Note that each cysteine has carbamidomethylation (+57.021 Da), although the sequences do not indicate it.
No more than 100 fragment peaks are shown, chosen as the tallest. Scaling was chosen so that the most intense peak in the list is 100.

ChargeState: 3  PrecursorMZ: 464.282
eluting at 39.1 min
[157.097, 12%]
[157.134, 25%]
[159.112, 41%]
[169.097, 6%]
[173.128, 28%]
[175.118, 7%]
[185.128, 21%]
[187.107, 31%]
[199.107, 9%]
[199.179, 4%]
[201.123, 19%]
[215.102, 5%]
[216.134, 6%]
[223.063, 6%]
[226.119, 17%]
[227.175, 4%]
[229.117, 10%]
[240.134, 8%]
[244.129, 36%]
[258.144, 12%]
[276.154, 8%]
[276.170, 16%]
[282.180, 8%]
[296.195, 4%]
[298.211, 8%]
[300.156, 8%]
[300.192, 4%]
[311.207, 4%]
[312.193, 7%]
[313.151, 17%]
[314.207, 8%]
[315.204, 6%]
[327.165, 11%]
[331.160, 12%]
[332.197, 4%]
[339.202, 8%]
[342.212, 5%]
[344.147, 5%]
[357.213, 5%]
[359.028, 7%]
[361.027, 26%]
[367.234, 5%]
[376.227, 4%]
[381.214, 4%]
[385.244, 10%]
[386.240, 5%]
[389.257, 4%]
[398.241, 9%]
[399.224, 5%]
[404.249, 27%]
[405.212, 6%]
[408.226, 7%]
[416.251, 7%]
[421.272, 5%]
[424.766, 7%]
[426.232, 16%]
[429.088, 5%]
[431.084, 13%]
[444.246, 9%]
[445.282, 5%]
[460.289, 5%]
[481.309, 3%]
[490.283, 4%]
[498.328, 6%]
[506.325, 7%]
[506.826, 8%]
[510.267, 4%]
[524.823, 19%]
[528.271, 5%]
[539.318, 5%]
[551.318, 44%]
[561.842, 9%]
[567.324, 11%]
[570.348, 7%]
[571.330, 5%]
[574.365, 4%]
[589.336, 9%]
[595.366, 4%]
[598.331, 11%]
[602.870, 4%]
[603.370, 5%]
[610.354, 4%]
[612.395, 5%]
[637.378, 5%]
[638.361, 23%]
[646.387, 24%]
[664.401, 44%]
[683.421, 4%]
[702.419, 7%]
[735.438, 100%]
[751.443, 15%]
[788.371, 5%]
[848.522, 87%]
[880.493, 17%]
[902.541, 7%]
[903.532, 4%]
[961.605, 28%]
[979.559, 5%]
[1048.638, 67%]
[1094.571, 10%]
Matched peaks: y2+ +EK at 276.154, y3+ +K at 404.249, y4+ +F at 551.318, y5+ +L at 664.401, y6+ +A at 735.438, y7+ +L at 848.522, y7++ at 424.766, y8+ +L at 961.605, y8++ at 481.309, y9+ +S at 1048.638, y9++ at 524.823, y11++ +GV at 602.870, y12++ +S at 646.387, b2+ +VS at 187.107, b3+ +G at 244.129, y2-H2O+ at 258.144, y3-H2O+ at 386.240, y7-NH3++ at 416.251, y12-H2O++ at 637.378, b2-H2O+ at 169.097, b3-H2O+ at 226.119, a2+ at 159.112, a3+ at 216.134, GV internal at 157.097, LA-CO internal at 157.134, SL-CO internal at 173.128, LA internal at 185.128, LL-CO internal at 199.179, SL internal at 201.123, LL internal at 227.175, FK internal at 276.170, VSL-H2O internal at 282.180, SLL-H2O internal at 296.195, LLA internal at 298.211, VSL internal at 300.192, SLL internal at 314.207, SGVS internal at 331.160, ALF internal at 332.197, GVSL internal at 357.213, SLLA internal at 385.244, LFK internal at 389.257, FKE internal at 405.212, LALF internal at 445.282, ALFK internal at 460.289, y11++ isotope at 603.370
Assignment: VSGVSLLALFKEK
Confidence in the match: 99%
Runners-up: n/a
Theoretical neutral mass: 1389.8232 Da
Precursor neutral mass: 1389.824 Da

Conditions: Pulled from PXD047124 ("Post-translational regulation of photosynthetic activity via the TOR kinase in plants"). Origin (species): Nicotiana benthamiana. Recorded for this sample: material: leaf. The proteins underwent trypsin digestion. The instrument was Q Exactive, and the fragmentation method was HCD.